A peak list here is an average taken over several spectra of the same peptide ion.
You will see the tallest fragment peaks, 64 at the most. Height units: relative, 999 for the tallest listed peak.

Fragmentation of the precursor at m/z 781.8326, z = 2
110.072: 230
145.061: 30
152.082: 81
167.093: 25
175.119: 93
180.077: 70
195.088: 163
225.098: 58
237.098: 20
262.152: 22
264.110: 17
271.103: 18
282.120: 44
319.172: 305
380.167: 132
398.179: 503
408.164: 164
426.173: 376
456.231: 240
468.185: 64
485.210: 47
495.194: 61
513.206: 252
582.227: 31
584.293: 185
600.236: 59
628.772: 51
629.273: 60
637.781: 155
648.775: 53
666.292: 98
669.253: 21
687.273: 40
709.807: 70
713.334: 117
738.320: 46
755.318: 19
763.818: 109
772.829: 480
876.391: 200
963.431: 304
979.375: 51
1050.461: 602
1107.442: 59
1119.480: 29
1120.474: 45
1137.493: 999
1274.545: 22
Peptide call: SGSGHSSSYEQHGSR
How sure: secure, 99%
Modified residues: none
Backbone bonds with an ion: 14 of 14
Protein match: Hornerin (HRNR, Q86YZ3)
Residues the ladder does not order: none
Assignments: 175.119 y1, 262.152 y2, 319.172 y3, 456.231 y4, 584.293 y5, 713.334 y6, 876.391 y7, 963.431 y8, 1050.461 y9, 1137.493 y10, 1274.545 y11, 637.781 y11^2, 666.292 y12^2, 709.807 y13^2, 738.320 y14^2, 145.061 b2, 426.173 b5, 513.206 b6, 600.236 b7, 687.273 b8, 979.375 b10, 1107.442 b11, 1119.480 y10-H2O, 1120.474 y10-NH3, 628.772 y11-H2O^2, 629.273 y11-NH3^2, 271.103 b4-H2O, 408.164 b5-H2O, 495.194 b6-H2O, 582.227 b7-H2O, 669.253 b8-H2O, 398.179 a5, 485.210 a6, 772.829 prec-H2O^2, 167.093 GH-CO internal, 195.088 GH internal, 225.098 HS internal, 264.110 SGH-H2O internal, 282.120 SGH internal, 110.072 imm(H)

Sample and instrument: The origin of the sample is Homo sapiens. MS/MS fragmentation: HCD.